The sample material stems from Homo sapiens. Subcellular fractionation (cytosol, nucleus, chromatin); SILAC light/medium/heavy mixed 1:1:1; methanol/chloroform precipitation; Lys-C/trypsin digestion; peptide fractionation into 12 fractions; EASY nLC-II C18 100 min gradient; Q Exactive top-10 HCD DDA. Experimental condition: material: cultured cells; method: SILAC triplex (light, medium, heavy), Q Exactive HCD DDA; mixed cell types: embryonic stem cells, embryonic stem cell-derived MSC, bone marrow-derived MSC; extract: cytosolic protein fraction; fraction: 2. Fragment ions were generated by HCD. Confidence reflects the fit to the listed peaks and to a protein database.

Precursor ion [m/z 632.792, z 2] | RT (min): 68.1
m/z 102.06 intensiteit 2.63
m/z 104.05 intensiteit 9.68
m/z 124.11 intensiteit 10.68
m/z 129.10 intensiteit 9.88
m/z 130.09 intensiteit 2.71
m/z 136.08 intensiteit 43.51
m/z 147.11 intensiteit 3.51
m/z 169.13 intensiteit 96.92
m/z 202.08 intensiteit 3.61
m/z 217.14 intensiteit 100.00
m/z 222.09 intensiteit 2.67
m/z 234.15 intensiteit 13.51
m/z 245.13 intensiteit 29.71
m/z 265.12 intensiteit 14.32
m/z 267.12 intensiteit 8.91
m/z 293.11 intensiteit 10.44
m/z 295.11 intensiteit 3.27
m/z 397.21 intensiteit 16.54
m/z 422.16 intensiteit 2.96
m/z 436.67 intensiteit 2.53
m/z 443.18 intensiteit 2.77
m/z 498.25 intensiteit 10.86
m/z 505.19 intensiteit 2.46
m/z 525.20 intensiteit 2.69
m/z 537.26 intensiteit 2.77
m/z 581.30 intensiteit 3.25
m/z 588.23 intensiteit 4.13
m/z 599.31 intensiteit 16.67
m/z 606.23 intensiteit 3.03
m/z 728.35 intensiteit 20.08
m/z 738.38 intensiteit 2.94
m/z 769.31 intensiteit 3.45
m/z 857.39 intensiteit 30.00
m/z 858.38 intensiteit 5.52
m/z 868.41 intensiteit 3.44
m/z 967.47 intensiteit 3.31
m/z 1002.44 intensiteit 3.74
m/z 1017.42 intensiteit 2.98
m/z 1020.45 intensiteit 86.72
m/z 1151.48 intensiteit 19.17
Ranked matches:
- IMYEETTYSK 0.99
Calculated monoisotopic mass: 1263.5693 Da
Bonds covered: 8 of 9
From protein: DNA mismatch repair protein Msh6 (MSH6, P52701)
Location: 843-852
Peak assignments:
m/z 102.06 intensiteit 2.63 (imm. E)
m/z 104.05 intensiteit 9.68 (imm. M)
m/z 124.11 intensiteit 10.68 (?)
m/z 129.10 intensiteit 9.88 (y1-H2O)
m/z 130.09 intensiteit 2.71 (y1-NH3)
m/z 136.08 intensiteit 43.51 (imm. Y)
m/z 147.11 intensiteit 3.51 (y1)
m/z 169.13 intensiteit 96.92 (?)
m/z 202.08 intensiteit 3.61 (?)
m/z 217.14 intensiteit 100.00 (a2)
m/z 222.09 intensiteit 2.67 (?)
m/z 234.15 intensiteit 13.51 (y2)
m/z 245.13 intensiteit 29.71 (b2)
m/z 265.12 intensiteit 14.32 (int(TY))
m/z 267.12 intensiteit 8.91 (int(MY-CO))
m/z 293.11 intensiteit 10.44 (int(YE))
m/z 295.11 intensiteit 3.27 (int(MY))
m/z 397.21 intensiteit 16.54 (y3)
m/z 422.16 intensiteit 2.96 (int(YEE))
m/z 436.67 intensiteit 2.53 (?)
m/z 443.18 intensiteit 2.77 (?)
m/z 498.25 intensiteit 10.86 (y4)
m/z 505.19 intensiteit 2.46 (?)
m/z 525.20 intensiteit 2.69 (?)
m/z 537.26 intensiteit 2.77 (?)
m/z 581.30 intensiteit 3.25 (y5-H2O)
m/z 588.23 intensiteit 4.13 (?)
m/z 599.31 intensiteit 16.67 (y5)
m/z 606.23 intensiteit 3.03 (?)
m/z 728.35 intensiteit 20.08 (y6)
m/z 738.38 intensiteit 2.94 (?)
m/z 769.31 intensiteit 3.45 (?)
m/z 857.39 intensiteit 30.00 (y7)
m/z 858.38 intensiteit 5.52 (?)
m/z 868.41 intensiteit 3.44 (?)
m/z 967.47 intensiteit 3.31 (?)
m/z 1002.44 intensiteit 3.74 (y8-H2O)
m/z 1017.42 intensiteit 2.98 (?)
m/z 1020.45 intensiteit 86.72 (y8)
m/z 1151.48 intensiteit 19.17 (?)